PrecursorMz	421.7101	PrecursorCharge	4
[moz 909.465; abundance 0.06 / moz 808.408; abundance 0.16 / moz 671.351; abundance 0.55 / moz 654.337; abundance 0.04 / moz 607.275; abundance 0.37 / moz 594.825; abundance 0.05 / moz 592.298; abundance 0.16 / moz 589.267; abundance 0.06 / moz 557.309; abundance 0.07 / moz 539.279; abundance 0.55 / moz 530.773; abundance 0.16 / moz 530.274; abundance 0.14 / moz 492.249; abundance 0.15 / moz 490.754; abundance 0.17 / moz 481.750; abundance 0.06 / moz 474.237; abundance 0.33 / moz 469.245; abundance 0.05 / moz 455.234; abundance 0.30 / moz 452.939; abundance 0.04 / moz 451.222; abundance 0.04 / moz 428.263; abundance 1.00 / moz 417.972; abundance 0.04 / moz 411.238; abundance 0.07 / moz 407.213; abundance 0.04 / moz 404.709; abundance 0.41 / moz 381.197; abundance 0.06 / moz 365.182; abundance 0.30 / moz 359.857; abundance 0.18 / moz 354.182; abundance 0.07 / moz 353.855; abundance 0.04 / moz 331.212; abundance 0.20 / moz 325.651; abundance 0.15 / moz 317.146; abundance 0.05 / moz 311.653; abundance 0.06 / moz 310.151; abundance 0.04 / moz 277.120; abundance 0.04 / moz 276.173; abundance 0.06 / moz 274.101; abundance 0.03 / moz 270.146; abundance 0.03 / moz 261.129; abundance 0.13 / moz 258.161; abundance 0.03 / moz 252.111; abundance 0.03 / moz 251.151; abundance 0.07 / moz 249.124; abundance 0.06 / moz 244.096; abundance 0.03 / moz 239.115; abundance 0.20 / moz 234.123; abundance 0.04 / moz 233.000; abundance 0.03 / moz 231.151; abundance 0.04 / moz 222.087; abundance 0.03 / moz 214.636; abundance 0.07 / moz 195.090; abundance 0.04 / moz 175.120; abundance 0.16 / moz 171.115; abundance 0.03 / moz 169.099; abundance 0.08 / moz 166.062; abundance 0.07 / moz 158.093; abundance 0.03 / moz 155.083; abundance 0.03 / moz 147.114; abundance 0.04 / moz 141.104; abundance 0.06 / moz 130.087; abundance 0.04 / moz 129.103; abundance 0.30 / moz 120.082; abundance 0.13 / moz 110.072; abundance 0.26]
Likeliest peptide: KFESDPATHNEPGVR (confident)
Modifications: none; Cleavages seen: 11 of 14; Residues whose order the peaks leave open: K1-F2, E3-S4, G13-V14
Peak annotations:
[moz 909.465; abundance 0.06; ann y8 / moz 808.408; abundance 0.16; ann y7 / moz 671.351; abundance 0.55; ann y6 / moz 654.337; abundance 0.04; ann none / moz 607.275; abundance 0.37; ann b5 / moz 594.825; abundance 0.05; ann none / moz 592.298; abundance 0.16; ann none / moz 589.267; abundance 0.06; ann b5-H2O / moz 557.309; abundance 0.07; ann y5 / moz 539.279; abundance 0.55; ann y10(2+) / moz 530.773; abundance 0.16; ann y10-H2O(2+) M+1 / moz 530.274; abundance 0.14; ann y10-H2O(2+) / moz 492.249; abundance 0.15; ann b4 / moz 490.754; abundance 0.17; ann y9(2+) / moz 481.750; abundance 0.06; ann y9-H2O(2+) / moz 474.237; abundance 0.33; ann b4-H2O / moz 469.245; abundance 0.05; ann none / moz 455.234; abundance 0.30; ann y8(2+) / moz 452.939; abundance 0.04; ann none / moz 451.222; abundance 0.04; ann none / moz 428.263; abundance 1.00; ann y4 / moz 417.972; abundance 0.04; ann none / moz 411.238; abundance 0.07; ann y4-NH3 / moz 407.213; abundance 0.04; ann none / moz 404.709; abundance 0.41; ann y7(2+) / moz 381.197; abundance 0.06; ann none / moz 365.182; abundance 0.30; ann none / moz 359.857; abundance 0.18; ann y10(3+) / moz 354.182; abundance 0.07; ann none / moz 353.855; abundance 0.04; ann none / moz 331.212; abundance 0.20; ann y3 / moz 325.651; abundance 0.15; ann none / moz 317.146; abundance 0.05; ann none / moz 311.653; abundance 0.06; ann none / moz 310.151; abundance 0.04; ann int ATH / moz 277.120; abundance 0.04; ann int FE / moz 276.173; abundance 0.06; ann b2 / moz 274.101; abundance 0.03; ann none / moz 270.146; abundance 0.03; ann int PAT / moz 261.129; abundance 0.13; ann none / moz 258.161; abundance 0.03; ann b2-H2O / moz 252.111; abundance 0.03; ann int HN / moz 251.151; abundance 0.07; ann none / moz 249.124; abundance 0.06; ann int FE-CO / moz 244.096; abundance 0.03; ann int NE / moz 239.115; abundance 0.20; ann int TH / moz 234.123; abundance 0.04; ann none / moz 233.000; abundance 0.03; ann none / moz 231.151; abundance 0.04; ann none / moz 222.087; abundance 0.03; ann none / moz 214.636; abundance 0.07; ann y4(2+) / moz 195.090; abundance 0.04; ann none / moz 175.120; abundance 0.16; ann y1 / moz 171.115; abundance 0.03; ann none / moz 169.099; abundance 0.08; ann int PA / moz 166.062; abundance 0.07; ann none / moz 158.093; abundance 0.03; ann y1-NH3 / moz 155.083; abundance 0.03; ann int PG / moz 147.114; abundance 0.04; ann none / moz 141.104; abundance 0.06; ann int PA-CO / moz 130.087; abundance 0.04; ann none / moz 129.103; abundance 0.30; ann none / moz 120.082; abundance 0.13; ann F immonium / moz 110.072; abundance 0.26; ann H immonium]

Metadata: Source organism: Homo sapiens. These are HCD spectra.